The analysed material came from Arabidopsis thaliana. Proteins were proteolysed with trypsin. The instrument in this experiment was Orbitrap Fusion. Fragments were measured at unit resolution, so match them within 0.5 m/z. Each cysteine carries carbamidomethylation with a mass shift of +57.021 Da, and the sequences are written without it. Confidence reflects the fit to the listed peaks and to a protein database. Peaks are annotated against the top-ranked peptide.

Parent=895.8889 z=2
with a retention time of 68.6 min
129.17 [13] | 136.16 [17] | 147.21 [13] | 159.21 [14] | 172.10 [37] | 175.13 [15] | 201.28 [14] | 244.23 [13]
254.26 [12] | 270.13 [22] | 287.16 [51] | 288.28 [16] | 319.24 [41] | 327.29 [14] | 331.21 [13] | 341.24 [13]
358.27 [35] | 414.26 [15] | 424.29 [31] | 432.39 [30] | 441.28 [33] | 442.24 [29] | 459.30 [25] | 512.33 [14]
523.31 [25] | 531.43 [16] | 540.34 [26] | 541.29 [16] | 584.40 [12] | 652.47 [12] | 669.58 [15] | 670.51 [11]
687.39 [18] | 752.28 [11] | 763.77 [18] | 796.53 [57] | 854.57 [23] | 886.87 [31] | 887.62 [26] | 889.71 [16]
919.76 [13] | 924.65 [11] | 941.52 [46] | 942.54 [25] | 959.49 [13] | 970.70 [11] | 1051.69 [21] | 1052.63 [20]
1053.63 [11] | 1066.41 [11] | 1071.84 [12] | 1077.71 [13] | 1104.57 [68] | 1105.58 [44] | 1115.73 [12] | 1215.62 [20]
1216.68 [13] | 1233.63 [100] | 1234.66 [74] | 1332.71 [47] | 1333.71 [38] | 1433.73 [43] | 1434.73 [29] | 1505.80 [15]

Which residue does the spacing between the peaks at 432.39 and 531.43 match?
With a residue mass of 99.07, valine (V) matches the gap of 99.04.

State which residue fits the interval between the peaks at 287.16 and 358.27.
The match is alanine (A): gap 71.11, residue mass 71.04.

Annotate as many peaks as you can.
y2 = 319.24, y3 = 432.39, y4 = 531.43, y6 = 854.57, y7 = 941.52, y8 = 1104.57, y9 = 1233.63, y10 = 1332.71, y11 = 1433.73, b2 = 172.10, b3 = 287.16, b4 = 358.27, b5 = 459.30, b7 = 687.39, y3-H2O = 414.26, y9-H2O = 1215.62, b3-NH3 = 270.13, b4-NH3 = 341.24, b5-H2O = 441.28, b6-H2O = 540.34, p-H2O²⁺ = 886.87, imm. Y = 136.16, y7 M+1 = 942.54, y8 M+1 = 1105.58, y9-H2O M+1 = 1216.68, y9 M+1 = 1234.66, y10 M+1 = 1333.71, y11 M+1 = 1434.73

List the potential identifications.
NGDATVEYSCYVLHY (confidence 99%)

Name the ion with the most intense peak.
The ion at m/z 1233.63 is y9, corresponding to the last 9 residues (EYSCYVLHY), charge 1+.